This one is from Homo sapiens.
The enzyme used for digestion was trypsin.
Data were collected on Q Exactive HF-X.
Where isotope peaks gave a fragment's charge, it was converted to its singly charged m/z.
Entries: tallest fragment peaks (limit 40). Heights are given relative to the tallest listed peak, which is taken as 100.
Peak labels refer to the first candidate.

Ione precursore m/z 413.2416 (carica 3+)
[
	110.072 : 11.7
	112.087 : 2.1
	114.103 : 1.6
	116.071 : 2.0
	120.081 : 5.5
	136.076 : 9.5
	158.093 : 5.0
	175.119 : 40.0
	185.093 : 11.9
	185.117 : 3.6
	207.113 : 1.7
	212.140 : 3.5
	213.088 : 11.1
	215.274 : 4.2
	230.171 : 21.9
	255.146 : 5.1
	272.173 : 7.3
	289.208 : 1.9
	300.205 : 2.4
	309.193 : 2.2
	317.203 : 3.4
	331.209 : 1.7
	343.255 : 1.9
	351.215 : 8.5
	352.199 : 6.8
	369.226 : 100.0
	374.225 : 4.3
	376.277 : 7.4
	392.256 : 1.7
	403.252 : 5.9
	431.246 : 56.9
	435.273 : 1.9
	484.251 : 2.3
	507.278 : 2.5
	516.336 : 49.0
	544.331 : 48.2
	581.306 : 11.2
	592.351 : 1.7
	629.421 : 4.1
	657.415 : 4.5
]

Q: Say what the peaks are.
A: 112.087: Imm-R-NH3, 158.093: y1-NH3, 175.119: y1, 185.093: PD-CO internal, 185.117: y3++, 213.088: PD internal, 230.171: cleaved tag, 255.146: y2-NH3, 272.173: y2, 289.208: a1, 317.203: b1, 351.215: y3-H2O, 352.199: y3-NH3, 369.226: y3, 374.225: b2, 403.252: a3, 431.246: b3, 484.251: y4, 516.336: a4, 544.331: b4, 581.306: y5, 629.421: a5, 657.415: b5

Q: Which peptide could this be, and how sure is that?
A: (tmt)-SGGLLPDPPR
Confidence: firm

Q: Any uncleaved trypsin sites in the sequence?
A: No missed sites.

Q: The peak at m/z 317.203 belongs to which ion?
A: m/z 317.203 is assigned as b1, that is, the first residue (S), charge 1+.